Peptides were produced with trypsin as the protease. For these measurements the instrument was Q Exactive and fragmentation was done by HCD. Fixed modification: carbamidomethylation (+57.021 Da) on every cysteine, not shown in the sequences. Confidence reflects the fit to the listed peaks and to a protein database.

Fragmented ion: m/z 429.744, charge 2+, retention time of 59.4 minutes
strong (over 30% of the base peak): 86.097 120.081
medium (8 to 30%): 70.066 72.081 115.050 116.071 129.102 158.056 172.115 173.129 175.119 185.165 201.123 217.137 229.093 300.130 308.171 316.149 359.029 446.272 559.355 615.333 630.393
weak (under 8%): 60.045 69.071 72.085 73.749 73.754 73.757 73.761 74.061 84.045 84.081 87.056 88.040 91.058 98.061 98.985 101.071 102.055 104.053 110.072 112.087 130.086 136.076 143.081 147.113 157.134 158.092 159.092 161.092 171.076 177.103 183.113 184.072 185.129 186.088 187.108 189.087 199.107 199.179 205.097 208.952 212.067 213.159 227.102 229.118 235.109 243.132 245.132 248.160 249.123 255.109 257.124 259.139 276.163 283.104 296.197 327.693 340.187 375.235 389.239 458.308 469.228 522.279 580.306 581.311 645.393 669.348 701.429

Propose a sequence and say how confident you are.
(carb)-NAAIAVTR [fairly confident, 90%]

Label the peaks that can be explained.
175.119 -> y1+, 276.163 -> y2+, 375.235 -> y3+, 446.272 -> y4+, 559.355 -> y5+, 630.393 -> y6+, 701.429 -> y7+, 158.056 -> b1+, 229.093 -> b2+, 300.130 -> b3+, 158.092 -> y1-NH3+, 259.139 -> y2-NH3+, 212.067 -> b2-NH3+, 283.104 -> b3-NH3+, 72.081 -> imm V, 74.061 -> imm T, 86.097 -> imm L/I, 87.056 -> imm N, 112.087 -> imm R-NH3

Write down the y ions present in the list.
y1, y2, y3, y4, y5, y6 and y7.

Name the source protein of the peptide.
Uncharacterized protein (NEMVEDRAFT_v1g246312, A7SN52), residues 316 to 323 (shared; other genes: 1).

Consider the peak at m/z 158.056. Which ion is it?
You are looking at b1+ at m/z 158.056, which corresponds to the first residue (N), charge 1+.